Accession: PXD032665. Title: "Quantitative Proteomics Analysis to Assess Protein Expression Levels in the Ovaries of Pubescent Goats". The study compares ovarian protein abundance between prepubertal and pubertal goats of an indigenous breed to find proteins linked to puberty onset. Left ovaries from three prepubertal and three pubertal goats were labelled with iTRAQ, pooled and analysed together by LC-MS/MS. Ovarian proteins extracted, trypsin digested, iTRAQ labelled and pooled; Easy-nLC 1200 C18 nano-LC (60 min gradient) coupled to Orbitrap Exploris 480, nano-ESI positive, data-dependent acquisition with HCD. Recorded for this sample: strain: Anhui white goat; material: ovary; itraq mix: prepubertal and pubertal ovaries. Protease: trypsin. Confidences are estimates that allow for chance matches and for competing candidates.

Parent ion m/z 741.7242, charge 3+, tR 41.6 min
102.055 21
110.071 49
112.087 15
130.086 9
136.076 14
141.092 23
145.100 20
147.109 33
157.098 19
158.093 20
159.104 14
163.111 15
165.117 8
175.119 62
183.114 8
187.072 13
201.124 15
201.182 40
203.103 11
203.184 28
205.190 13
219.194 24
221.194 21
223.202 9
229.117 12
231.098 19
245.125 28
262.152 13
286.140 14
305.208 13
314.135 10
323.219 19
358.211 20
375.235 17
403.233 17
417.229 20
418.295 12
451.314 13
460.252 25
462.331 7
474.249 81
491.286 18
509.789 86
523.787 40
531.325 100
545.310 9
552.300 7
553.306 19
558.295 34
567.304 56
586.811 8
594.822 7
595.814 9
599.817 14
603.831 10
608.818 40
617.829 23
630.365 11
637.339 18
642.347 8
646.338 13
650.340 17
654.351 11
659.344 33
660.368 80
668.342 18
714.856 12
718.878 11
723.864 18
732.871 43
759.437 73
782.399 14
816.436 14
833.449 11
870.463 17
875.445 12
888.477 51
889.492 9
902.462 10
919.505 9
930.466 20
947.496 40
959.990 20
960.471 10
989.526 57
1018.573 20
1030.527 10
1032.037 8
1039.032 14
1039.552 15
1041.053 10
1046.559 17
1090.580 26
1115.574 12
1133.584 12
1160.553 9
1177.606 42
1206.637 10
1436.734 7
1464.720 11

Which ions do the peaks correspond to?
- y1, 175.119
- y2, 262.152
- y3, 375.235
- y5, 531.325
- y6, 660.368
- y7, 759.437
- y8, 888.477
- y9, 989.526
- y10, 1090.580
- y11, 1177.606
- b1, 491.286
- b4, 833.449
- b4²⁺, 417.229
- b5, 947.496
- b5²⁺, 474.249
- b6, 1046.559
- b6²⁺, 523.787
- b7, 1133.584
- b7²⁺, 567.304
- b8²⁺, 617.829
- b9²⁺, 668.342
- b10, 1464.720
- b10²⁺, 732.871
- b11²⁺, 782.399
- b13²⁺, 875.445
- y1-NH3, 158.093
- y2-NH3, 245.125
- y3-NH3, 358.211
- y6-H2O, 642.347
- y8-H2O, 870.463
- b2-NH3, 630.365
- b4-NH3, 816.436
- b5-NH3, 930.466
- b7-H2O, 1115.574
- b7-H2O²⁺, 558.295
- b8-H2O²⁺, 608.818
- b9-H2O²⁺, 659.344
- b10-H2O²⁺, 723.864
- a5, 919.505
- a6, 1018.573
- a10, 1436.734
- internal-GV, 157.098
- internal-LS-H2O, 183.114
- internal-GE, 187.072
- internal-LS, 201.124
- internal-TT, 203.103
- internal-EV, 229.117
- internal-TE, 231.098
- internal-VEG, 286.140
- Imm-E, 102.055
- Imm-R-NH3, 112.087

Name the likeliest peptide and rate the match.
[iTRAQ8plex]-WRGENVSTTEVEGVLSR
Assignment confidence: 0.99
Alternative assignments: none close

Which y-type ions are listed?
y1, y2, y3, y5, y6, y7, y8, y9, y10 and y11.